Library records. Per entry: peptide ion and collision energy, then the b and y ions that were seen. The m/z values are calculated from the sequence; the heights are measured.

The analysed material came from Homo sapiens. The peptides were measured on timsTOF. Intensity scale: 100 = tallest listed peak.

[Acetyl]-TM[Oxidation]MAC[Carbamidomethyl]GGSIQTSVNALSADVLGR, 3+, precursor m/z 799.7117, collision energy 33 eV
232.140	43	y2
345.224	41	y3
444.293	30	y4
508.280	26	y10 2+
557.814	42	y11 2+
559.320	56	y5
630.357	100	y6
651.854	41	y13 2+
717.389	73	y7
830.473	88	y8
901.510	26	y9
1015.553	50	y10
1114.621	47	y11
1201.654	25	y12
1302.701	25	y13

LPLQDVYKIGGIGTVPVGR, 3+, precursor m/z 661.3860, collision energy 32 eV
211.144	66	b2
314.692	66	y6 2+
331.209	76	y3
428.256	72	y9 2+
428.262	68	y4
513.309	66	y11 2+
527.330	61	y5
535.816	79	b9 2+
567.314	38	b5
577.356	17	y12 2+
592.837	81	b11 2+
628.378	57	y6
649.379	45	b12 2+
666.382	68	b6
685.399	100	y7
728.414	80	b14 2+
765.936	80	y15 2+
777.948	66	b15 2+
798.483	37	y8
829.445	48	b7
829.965	84	y16 2+
855.505	20	y9
886.507	92	y17 2+
912.526	49	y10
957.540	51	b8
1025.610	47	y11
1153.705	36	y12
1184.667	36	b11

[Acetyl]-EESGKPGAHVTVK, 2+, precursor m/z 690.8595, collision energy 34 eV
246.181	10	y2
301.103	17	b2
347.229	26	y3
388.135	58	b3
446.297	23	y4
573.251	11	b5
583.356	12	y5
670.304	12	b6
711.415	19	y7
808.468	100	y8
935.422	9	b9
936.562	35	y9
993.584	29	y10
1034.490	24	b10
1080.616	22	y11
1135.538	11	b11
1234.606	20	b12

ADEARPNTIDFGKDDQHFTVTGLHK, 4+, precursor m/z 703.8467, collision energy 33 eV
284.172	29	y2
316.114	17	b3
397.256	20	y3
428.201	26	b8 2+
451.758	25	y8 2+
484.743	49	b9 2+
520.288	34	y9 2+
542.257	33	b10 2+
543.252	24	b5
555.325	17	y5
584.317	55	y10 2+
644.302	26	b12 2+
654.393	43	y6
699.344	100	y12 2+
754.348	24	b7
755.441	73	y7
791.902	21	y14 2+
823.376	33	b15 2+
855.396	31	b8
865.436	32	y15 2+
887.406	29	b16 2+
902.509	28	y8
922.950	12	y16 2+
955.935	20	b17 2+
968.480	34	b9
979.492	19	y17 2+
1083.506	12	b10
1167.627	13	y10

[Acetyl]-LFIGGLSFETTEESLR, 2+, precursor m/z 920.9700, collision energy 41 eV
288.203	9	y2
303.170	100	b2
375.235	15	y3
416.254	32	b3
473.276	32	b4
504.278	26	y4
530.297	50	b5
633.320	7	y5
643.381	55	b6
730.413	10	b7
734.368	16	y6
835.416	19	y7
964.458	18	y8
1006.524	13	b9
1107.572	10	b10
1111.527	10	y9
1198.559	43	y10
1311.643	13	y11
1337.662	6	b12
1368.664	14	y12
1425.686	17	y13
1538.770	13	y14
1685.838	5	y15

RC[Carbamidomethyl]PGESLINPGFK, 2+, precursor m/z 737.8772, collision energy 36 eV
448.255	51	y4
562.298	32	y5
600.256	32	b5
800.372	37	b7
875.499	37	y8
913.456	53	b8
1027.499	100	b9
1158.615	41	y11
1181.573	21	b11
1328.642	25	b12

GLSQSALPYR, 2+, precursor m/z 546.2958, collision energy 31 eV
258.145	8	b3
338.182	5	y2
386.203	4	b4
435.235	77	y3
473.235	9	b5
544.273	3	b6
548.319	39	y4
619.356	68	y5
657.357	3	b7
706.388	100	y6
834.447	22	y7
917.473	1	b9
921.479	40	y8

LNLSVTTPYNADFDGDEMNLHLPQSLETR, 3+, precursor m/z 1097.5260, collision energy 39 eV
341.218	52	b3
428.250	27	b4
527.319	69	b5
597.336	80	y10 2+
628.366	100	b6
729.414	60	b7
830.437	62	y7
1080.580	41	y9
1094.502	60	y19 2+
1103.573	62	b10
1281.582	88	y22 2+
1332.106	46	y23 2+
1382.630	84	y24 2+
1432.164	81	y25 2+
1475.680	66	y26 2+
1532.222	45	y27 2+

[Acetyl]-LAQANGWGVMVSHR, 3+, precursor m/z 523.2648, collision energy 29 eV
227.139	79	b2
315.163	21	y5 2+
355.198	35	b3
393.208	30	y7 2+
399.210	27	y3
426.235	14	b4
486.248	75	y8 2+
498.278	70	y4
514.758	58	y9 2+
540.278	22	b5
571.780	58	y10 2+
597.299	33	b6
607.298	53	y11 2+
629.319	36	y5
671.328	60	y12 2+
706.846	30	y13 2+
728.387	18	y6
785.409	100	y7
840.400	35	b8
971.488	23	y8
1028.509	19	y9
1169.577	14	b11

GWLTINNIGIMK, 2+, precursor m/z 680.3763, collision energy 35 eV
244.108	63	b2
278.153	17	y2
357.192	35	b3
391.237	51	y3
448.259	81	y4
458.240	49	b4
561.343	48	y5
571.324	35	b5
675.386	49	y6
789.429	71	y7
902.513	100	y8
912.494	40	b8
1003.560	74	y9
1082.599	41	b10
1116.645	44	y10

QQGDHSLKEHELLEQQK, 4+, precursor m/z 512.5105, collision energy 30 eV
275.171	100	y2
314.146	47	b3
327.136	69	b6 2+
403.230	21	y3
447.725	14	b8 2+
512.775	74	y8 2+
532.273	73	y4
566.232	19	b5
641.344	78	y10 2+
645.297	57	b11 2+
645.357	23	y5
697.886	44	y11 2+
741.402	33	y12 2+
758.381	22	b13 2+
758.441	51	y6
809.931	33	y13 2+
887.483	87	y7
894.443	56	b8
1024.542	31	y8

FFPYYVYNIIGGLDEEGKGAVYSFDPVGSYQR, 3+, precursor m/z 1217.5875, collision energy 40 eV
392.197	83	b3
466.241	43	y3
555.260	100	b4
610.294	57	y5
709.341	77	y12 2+
718.324	68	b5
806.416	49	y7
817.392	58	b6
930.450	40	y17 2+
980.455	45	b7
1068.511	37	y9
1109.027	41	y20 2+
1117.544	49	b20 2+
1137.537	50	y21 2+
1155.543	26	y10
1207.582	22	b9
1222.590	23	y23 2+
1248.610	39	b22 2+
1292.126	93	b23 2+
1318.606	42	y11
1320.666	46	b10
1417.685	48	y26 2+
1434.709	21	b12
1678.809	35	y30 2+

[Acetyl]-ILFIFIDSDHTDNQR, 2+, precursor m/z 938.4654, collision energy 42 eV
416.254	83	b3
529.338	100	b4
676.407	47	b5
770.354	60	y6
789.491	60	b6
972.413	46	y8
991.550	66	b8
1087.440	71	y9
1200.524	64	y10
1344.683	53	b11
1347.592	78	y11
1607.745	47	y13